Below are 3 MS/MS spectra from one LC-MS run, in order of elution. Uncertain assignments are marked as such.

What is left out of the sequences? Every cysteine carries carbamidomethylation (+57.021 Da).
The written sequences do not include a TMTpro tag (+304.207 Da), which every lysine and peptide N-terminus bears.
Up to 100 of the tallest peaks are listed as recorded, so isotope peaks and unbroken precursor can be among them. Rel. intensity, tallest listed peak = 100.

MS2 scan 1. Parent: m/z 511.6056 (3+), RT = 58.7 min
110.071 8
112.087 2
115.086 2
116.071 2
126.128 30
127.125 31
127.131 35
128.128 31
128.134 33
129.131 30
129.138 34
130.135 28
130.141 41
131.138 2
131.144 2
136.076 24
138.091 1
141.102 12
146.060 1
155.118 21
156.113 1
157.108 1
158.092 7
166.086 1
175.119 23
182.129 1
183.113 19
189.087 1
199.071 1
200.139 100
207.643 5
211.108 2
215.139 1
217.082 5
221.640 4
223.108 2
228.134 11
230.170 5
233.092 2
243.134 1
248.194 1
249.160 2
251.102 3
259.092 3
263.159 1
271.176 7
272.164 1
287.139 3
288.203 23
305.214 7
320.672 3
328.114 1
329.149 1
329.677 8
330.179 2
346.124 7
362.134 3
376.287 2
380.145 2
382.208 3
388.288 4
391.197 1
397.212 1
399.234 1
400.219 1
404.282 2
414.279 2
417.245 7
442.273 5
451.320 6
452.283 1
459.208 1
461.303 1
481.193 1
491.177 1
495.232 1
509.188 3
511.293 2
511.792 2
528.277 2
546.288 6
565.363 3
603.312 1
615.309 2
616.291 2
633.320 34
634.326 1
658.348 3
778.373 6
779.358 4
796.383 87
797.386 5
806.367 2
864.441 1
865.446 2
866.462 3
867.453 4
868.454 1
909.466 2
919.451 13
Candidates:
1. HTDYM[+15.9949]NK: 50%
2. HEM[+15.9949]LREELR: 5%
Different peptides fit this precursor.
Assigned peaks for the first candidate: tag reporter at 130.141; tag reporter at 127.131; tag reporter at 129.138; tag reporter at 128.134; tag reporter at 127.125; tag reporter at 128.128; tag reporter at 126.128; tag reporter at 129.131; tag reporter at 130.135; imm Y at 136.076; b3 2+ at 329.677; imm H at 110.071; intact tag at 305.214; y1 at 451.320; b1 at 442.273; b1 2+ at 221.640; b3 at 658.348; y2 at 565.363; b3-H2O 2+ at 320.672; a1 at 414.279; b3 2+ isotope at 330.179; tag reporter at 131.138; tag reporter at 131.144; b2 2+ at 272.164; b2-H2O 2+ at 263.159

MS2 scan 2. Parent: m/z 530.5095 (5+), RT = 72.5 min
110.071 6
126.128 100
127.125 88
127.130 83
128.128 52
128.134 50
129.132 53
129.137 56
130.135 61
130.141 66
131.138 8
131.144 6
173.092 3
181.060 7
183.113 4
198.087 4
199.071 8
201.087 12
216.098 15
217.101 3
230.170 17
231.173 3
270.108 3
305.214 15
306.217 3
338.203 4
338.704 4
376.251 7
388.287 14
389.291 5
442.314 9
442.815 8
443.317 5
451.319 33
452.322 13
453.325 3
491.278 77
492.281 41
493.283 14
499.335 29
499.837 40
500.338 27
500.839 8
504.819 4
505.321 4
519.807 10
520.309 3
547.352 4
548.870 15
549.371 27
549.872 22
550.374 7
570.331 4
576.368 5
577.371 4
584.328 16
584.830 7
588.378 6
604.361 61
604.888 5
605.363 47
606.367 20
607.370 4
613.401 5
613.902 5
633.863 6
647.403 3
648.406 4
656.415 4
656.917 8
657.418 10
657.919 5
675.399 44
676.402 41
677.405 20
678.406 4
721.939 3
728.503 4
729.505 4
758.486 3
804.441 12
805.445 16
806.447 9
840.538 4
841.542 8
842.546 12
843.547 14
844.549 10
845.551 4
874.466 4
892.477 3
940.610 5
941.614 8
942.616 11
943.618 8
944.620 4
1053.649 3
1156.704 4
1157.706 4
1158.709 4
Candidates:
1. KGEDEVVTSSHLAVHK: 90%
Modifications: only the fixed ones; Calculated mass: 2647.5115 Da; Precursor mass error: -0.1 ppm; Order not fixed by the main ion series: K1-D4, V7-S10, H11-L12, A13-V14
Assigned peaks: tag reporter at 126.128; tag reporter at 127.125; tag reporter at 127.130; tag reporter at 130.141; tag reporter at 130.135; tag reporter at 129.137; tag reporter at 129.132; tag reporter at 128.128; tag reporter at 128.134; y1 at 451.319; b5 2+ at 584.328; intact tag at 305.214; y1 isotope at 452.322; b4 2+ at 519.807; tag reporter at 131.138; b5 2+ isotope at 584.830; imm H at 110.071; tag reporter at 131.144; b6 2+ at 633.863; y2 at 588.378; y6 2+ isotope at 505.321; y6 2+ at 504.819; intact tag isotope at 306.217; b4 2+ isotope at 520.309; y1 2nd isotope at 453.325; y4 at 758.486

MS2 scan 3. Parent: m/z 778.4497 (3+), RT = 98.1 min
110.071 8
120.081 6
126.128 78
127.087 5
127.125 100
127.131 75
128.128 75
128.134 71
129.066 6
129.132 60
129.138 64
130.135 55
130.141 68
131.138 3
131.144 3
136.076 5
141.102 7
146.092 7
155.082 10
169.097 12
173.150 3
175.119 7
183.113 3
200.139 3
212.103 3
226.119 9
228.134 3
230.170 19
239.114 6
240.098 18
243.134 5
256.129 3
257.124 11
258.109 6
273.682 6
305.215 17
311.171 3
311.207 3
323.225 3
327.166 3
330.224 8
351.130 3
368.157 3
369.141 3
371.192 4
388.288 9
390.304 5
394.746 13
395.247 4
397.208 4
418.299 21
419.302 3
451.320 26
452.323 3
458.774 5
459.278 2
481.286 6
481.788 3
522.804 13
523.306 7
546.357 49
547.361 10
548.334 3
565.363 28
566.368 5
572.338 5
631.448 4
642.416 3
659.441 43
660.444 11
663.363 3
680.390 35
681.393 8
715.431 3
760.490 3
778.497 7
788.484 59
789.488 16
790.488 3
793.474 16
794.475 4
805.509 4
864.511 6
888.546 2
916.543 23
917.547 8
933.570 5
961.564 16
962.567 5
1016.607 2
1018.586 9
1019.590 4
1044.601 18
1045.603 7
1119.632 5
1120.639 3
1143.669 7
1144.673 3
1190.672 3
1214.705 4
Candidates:
1. LQLEQQVATGPALDNK: 99%
Modifications: only the fixed ones; Calculated mass: 2332.3248 Da; Precursor mass error: +1.1 ppm; Order not fixed by the main ion series: none
Assigned peaks: tag reporter at 127.125; tag reporter at 126.128; tag reporter at 127.131; tag reporter at 128.128; tag reporter at 128.134; tag reporter at 130.141; tag reporter at 129.138; tag reporter at 129.132; b4 at 788.484; tag reporter at 130.135; b2 at 546.357; b3 at 659.441; y3 at 680.390; y2 at 565.363; y1 at 451.320; b5 at 916.543; b1 at 418.299; int. EQ-H2O at 240.098; b6 at 1044.601; intact tag at 305.215; b4 isotope at 789.488; y6 at 961.564; y4 at 793.474; int. PA at 169.097; int. QQ at 257.124; b3 isotope at 660.444; int. GP at 155.082; b2 isotope at 547.361; int. GPA at 226.119; y7 at 1018.586; y3 isotope at 681.393; b5 isotope at 917.547; b6 isotope at 1045.603; b7 at 1143.669; int. PA-CO at 141.102; int. EQ at 258.109; y5 at 864.511; y6 2+ at 481.286; y6 isotope at 962.567; int. LE at 243.134; y8 at 1119.632; int. GP-CO at 127.087; a1 at 390.304; y2 isotope at 566.368; y4 isotope at 794.475; int. QLE at 371.192; a3 at 631.448; int. PALD at 397.208; b8 at 1214.705; y7 isotope at 1019.590; int. QV-CO at 200.139; b7 isotope at 1144.673; int. TGP at 256.129; b1 isotope at 419.302; a4 at 760.490; y9 at 1190.672; y1 isotope at 452.323; y3-NH3 at 663.363; b3-NH3 at 642.416; tag reporter at 131.144; tag reporter at 131.138; int. ATGP at 327.166; y2-NH3 at 548.334; y6 2+ isotope at 481.788; y8 isotope at 1120.639; int. QV at 228.134; b4 2nd isotope at 790.488; a6 at 1016.607; a5 at 888.546

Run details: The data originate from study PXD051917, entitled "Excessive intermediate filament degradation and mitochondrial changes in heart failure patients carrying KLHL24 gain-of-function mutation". Species sampled: Homo sapiens. Peptides were produced with trypsin as the protease. Fragmentation was carried out by HCD, with Orbitrap Exploris 480 as the instrument.